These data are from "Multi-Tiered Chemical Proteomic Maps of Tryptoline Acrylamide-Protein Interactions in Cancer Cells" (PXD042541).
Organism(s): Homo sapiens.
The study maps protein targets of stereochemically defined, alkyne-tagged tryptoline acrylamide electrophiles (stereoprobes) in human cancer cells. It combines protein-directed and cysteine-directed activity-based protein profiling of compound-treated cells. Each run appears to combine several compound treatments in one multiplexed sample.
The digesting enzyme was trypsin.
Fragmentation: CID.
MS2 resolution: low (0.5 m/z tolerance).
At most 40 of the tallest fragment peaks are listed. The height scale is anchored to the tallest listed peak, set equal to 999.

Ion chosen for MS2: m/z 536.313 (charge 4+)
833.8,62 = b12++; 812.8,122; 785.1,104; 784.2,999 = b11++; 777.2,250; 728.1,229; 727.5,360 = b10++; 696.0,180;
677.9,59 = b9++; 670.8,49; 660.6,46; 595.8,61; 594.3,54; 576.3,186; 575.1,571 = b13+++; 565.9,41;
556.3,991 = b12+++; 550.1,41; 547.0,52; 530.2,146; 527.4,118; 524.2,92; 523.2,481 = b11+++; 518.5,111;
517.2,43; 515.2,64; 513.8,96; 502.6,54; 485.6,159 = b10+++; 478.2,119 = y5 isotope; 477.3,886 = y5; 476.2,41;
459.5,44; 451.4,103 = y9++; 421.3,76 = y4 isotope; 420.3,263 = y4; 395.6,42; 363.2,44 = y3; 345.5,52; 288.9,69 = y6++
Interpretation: LDK[TMTpro]SQIHDIVLVGGSTR, 90%
Modifications: a TMTpro tag on K3
Formula: C87[13C]7H161N25[15N]2O29
Theoretical neutral mass: 2141.2129 Da
Backbone bonds with an ion: 7 of 16
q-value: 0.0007
Protein: Heat shock cognate 71 kDa protein (HSPA8, P11142)